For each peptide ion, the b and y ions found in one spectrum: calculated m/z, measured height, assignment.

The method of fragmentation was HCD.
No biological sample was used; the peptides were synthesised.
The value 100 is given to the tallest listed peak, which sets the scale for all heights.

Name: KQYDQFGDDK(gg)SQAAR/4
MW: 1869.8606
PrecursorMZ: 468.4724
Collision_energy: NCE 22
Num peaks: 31
159.1002 1 y3++
175.1190 6 y1
223.1295 2 y4++
246.1561 13 y2
257.1608 2 b2
266.6455 2 y5++
268.1292 2 b4++
317.1932 38 y3
332.1585 8 b5++
354.5038 2 y9+++
387.7145 5 y6++
403.5267 7 y10+++
405.6927 3 b6++
420.2242 7 b3
434.2034 2 b7++
445.2518 19 y4
447.2020 1 b10+++
476.2126 1 b11+++
502.7414 20 y8++
531.2521 100 y9++
532.2838 22 y5
535.2511 20 b4
549.2303 1 b9++
604.7864 49 y10++
663.3097 46 b5
670.2993 5 b10++
713.8153 4 b11++
774.4217 2 y6
777.8446 2 b12++
810.3781 3 b6
889.4486 1 y7

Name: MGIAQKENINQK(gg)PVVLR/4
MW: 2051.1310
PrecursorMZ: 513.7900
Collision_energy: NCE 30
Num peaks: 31
175.1190 5 y1
189.0692 10 b2
288.2030 5 y2
292.2000 11 y5++
302.1533 5 b3
373.1904 2 b4
387.2714 12 y3
413.2689 3 y6++
436.7184 1 b8++
477.2982 2 y7++
486.3398 8 y4
493.2604 1 b9++
501.2490 1 b5
534.3196 2 y8++
550.2819 2 b10++
583.3926 100 y5
614.3112 5 b11++
622.0303 3 y15+++
629.3439 1 b6
641.0374 6 y16+++
712.4044 1 y11++
758.3865 1 b7
776.4519 5 y12++
825.5305 5 y6
840.4812 1 y13++
872.4294 3 b8
875.9998 5 y14++
953.5891 2 y7
985.5135 2 b9
1067.6320 1 y8
1099.5564 1 b10

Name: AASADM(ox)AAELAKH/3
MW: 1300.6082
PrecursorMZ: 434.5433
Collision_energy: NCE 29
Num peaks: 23
143.0815 48 b2
156.0768 100 y1
230.1135 6 b3
234.6501 3 y4++
284.1717 19 y2
299.1714 3 y5++
334.6899 3 y6++
355.2088 16 y3
370.2085 3 y7++
443.7262 16 y8++
468.2929 16 y4
501.2397 40 y9++
536.7582 23 y10++
563.2130 6 b6
580.2742 65 y11++
597.3355 19 y5
615.7928 13 y12++
634.2501 2 b7
668.3726 24 y6
739.4097 25 y7
886.4451 5 y8
947.4139 1 b10
1001.4720 6 y9

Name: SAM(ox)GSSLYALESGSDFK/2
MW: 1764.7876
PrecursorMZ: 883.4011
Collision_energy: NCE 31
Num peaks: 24
147.1128 7 y1
159.0764 8 b2
294.1812 33 y2
306.1118 16 b3
363.1333 13 b4
409.2082 10 y3
450.1653 8 b5
477.2324 3 y9++
496.2402 10 y4
537.1973 4 b6
553.2617 27 y5
640.2937 69 y6
650.2814 6 b7
769.3363 55 y7
804.3665 4 y15++
813.3447 4 b8
882.4203 63 y8
884.3818 3 b9
953.4575 94 y9
1116.5208 100 y10
1229.6049 30 y11
1316.6368 38 y12
1403.6689 12 y13
1460.6903 27 y14

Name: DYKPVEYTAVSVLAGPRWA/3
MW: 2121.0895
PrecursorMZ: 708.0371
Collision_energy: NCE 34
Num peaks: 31
265.1477 1 y4++
276.1343 3 y2
279.0975 4 b2
329.1770 1 y6++
366.6818 1 b6++
385.7190 3 y7++
407.1925 3 b3
432.2354 1 y3
448.2134 2 b7++
498.7373 12 b8++
504.2453 2 b4
529.2881 30 y4
534.2559 7 b9++
583.7900 5 b10++
586.3096 100 y5
603.3137 6 b5
627.3060 7 b11++
657.3467 80 y6
732.3563 10 b6
760.3988 3 y14++
770.4308 47 y7
869.4992 9 y8
895.4196 6 b7
956.5312 21 y9
996.4673 7 b8
1055.5996 4 y10
1067.5044 13 b9
1126.6367 2 y11
1166.5729 2 b10
1253.6049 3 b11
1352.6732 2 b12

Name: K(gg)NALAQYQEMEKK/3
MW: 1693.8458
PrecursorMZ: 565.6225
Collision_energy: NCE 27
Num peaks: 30
147.1128 34 y1
275.2078 45 y2
306.6768 14 b5++
332.6703 6 y5++
357.1881 17 b2
370.7061 11 b6++
396.6996 10 y6++
404.2504 9 y3
428.2252 31 b3
452.2378 10 b7++
478.2313 41 y7++
535.2908 40 y4
541.3093 60 b4
542.2606 14 y8++
577.7792 33 y9++
580.7884 10 b9++
612.3464 60 b5
634.3212 43 y10++
646.3086 20 b10++
664.3334 85 y5
669.8397 100 y11++
710.8299 7 b11++
726.8612 73 y12++
740.4050 84 b6
792.3920 80 y6
903.4683 17 b7
955.4553 82 y7
1031.5269 5 b8
1083.5139 17 y8
1154.5510 21 y9

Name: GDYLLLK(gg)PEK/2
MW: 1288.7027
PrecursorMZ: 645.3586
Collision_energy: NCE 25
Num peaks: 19
147.1128 7 y1
173.0557 2 b2
276.1554 2 y2
336.1190 67 b3
373.2082 81 y3
421.2607 2 y6++
449.2031 47 b4
477.8028 6 y7++
559.3344 18 y8++
562.2871 42 b5
615.3461 72 y4
616.8479 5 y9++
675.3712 23 b6
728.4301 100 y5
841.5142 99 y6
917.5091 29 b7
954.5983 28 y7
1117.6616 3 y8
1143.6045 4 b9

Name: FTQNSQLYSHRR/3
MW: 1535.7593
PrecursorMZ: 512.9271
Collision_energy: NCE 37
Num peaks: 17
175.1190 41 y1
234.6431 1 y3++
249.1234 12 b2
278.1591 5 y4++
331.2201 2 y2
359.6908 11 y5++
416.2328 13 y6++
468.2790 4 y3
480.2621 9 y7++
523.7781 38 y8++
580.7996 79 y9++
644.8289 100 y10++
695.3527 84 y11++
718.3743 5 y5
831.4584 3 y6
1046.5490 1 y8
1160.5919 1 y9

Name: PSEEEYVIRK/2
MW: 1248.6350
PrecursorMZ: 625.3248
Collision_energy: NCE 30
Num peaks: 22
147.1128 6 y1
185.0921 35 b2
303.2139 12 y2
314.1347 17 b3
404.2398 1 y6++
416.2980 16 y3
443.1772 21 b4
468.7611 6 y7++
515.3664 22 y4
533.2824 14 y8++
552.2720 18 b9++
572.2198 15 b5
576.7984 37 y9++
678.4297 43 y5
735.2832 8 b6
807.4723 43 y6
834.3516 4 b7
936.5149 52 y7
947.4357 2 b8
1065.5575 65 y8
1103.5367 2 b9
1152.5895 100 y9

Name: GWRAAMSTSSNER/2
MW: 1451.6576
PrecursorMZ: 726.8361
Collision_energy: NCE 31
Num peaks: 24
175.1190 100 y1
244.1080 38 b2
304.1616 7 y2
400.2092 46 b3
471.2463 7 b4
505.2365 6 y4
542.2834 12 b5
575.2589 4 b11++
592.2686 13 y5
605.2856 22 y11++
639.7802 6 b12++
673.3239 23 b6
693.3162 19 y6
698.3253 6 y12++
760.3559 14 b7
780.3483 51 y7
861.4036 16 b8
911.3887 46 y8
948.4356 17 b9
982.4258 41 y9
1035.4677 17 b10
1053.4629 85 y10
1149.5106 17 b11
1278.5531 49 b12

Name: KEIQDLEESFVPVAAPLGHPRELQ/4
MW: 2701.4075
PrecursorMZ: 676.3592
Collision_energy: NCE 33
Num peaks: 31
147.0764 6 y1
258.1448 1 b2
371.2289 4 b3
390.2116 2 y6++
418.7223 2 y7++
428.7242 3 b7++
462.2614 50 y13+++
493.2455 3 b8++
495.2842 2 y14+++
499.2875 3 b4
523.7907 38 y9++
536.7615 5 b9++
559.3093 16 y10++
594.8278 30 y11++
610.2957 1 b10++
614.3144 7 b5
642.3569 24 y5
644.3621 13 y12++
692.8884 100 y13++
727.3985 7 b6
742.4226 6 y14++
779.4158 4 y6
836.4373 8 y7
856.4411 7 b7
949.5214 3 y8
985.4836 5 b8
1046.5741 33 y9
1072.5157 10 b9
1117.6113 4 y10
1188.6484 5 y11
1219.5841 7 b10

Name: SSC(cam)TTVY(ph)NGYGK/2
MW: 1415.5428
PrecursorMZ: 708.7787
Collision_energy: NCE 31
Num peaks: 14
147.1128 5 y1
175.0713 15 b2
204.1343 20 y2
335.1020 10 b3
367.1976 5 y3
424.2191 15 y4
491.2075 9 y8++
538.2620 20 y5
621.7466 11 y10++
781.2916 79 y6
880.3600 50 y7
981.4077 100 y8
1082.4554 65 y9
1242.4861 9 y10

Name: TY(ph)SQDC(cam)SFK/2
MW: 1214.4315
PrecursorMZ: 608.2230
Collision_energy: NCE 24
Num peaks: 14
147.1128 8 y1
294.1812 5 y2
345.0846 72 b2
381.2133 7 y3
432.1166 9 b3
436.1844 1 y7++
541.2439 14 y4
557.6992 4 y8++
560.1752 4 b4
656.2708 16 y5
675.2021 7 b5
784.3294 10 y6
871.3615 100 y7
1114.3911 12 y8

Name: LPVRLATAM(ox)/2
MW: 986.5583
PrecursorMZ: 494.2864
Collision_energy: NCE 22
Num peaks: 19
166.0532 58 y1
211.1441 8 b2
237.0903 25 y2
310.2125 3 b3
338.1380 22 y3
376.2449 2 b7++
389.2180 1 y7++
409.1751 4 y4
411.7634 3 b8++
437.7444 100 y8++
466.3136 5 b4
522.2592 4 y5
579.3977 5 b5
650.4348 34 b6
678.3604 8 y6
751.4825 26 b7
777.4287 22 y7
822.5196 58 b8
874.4815 27 y8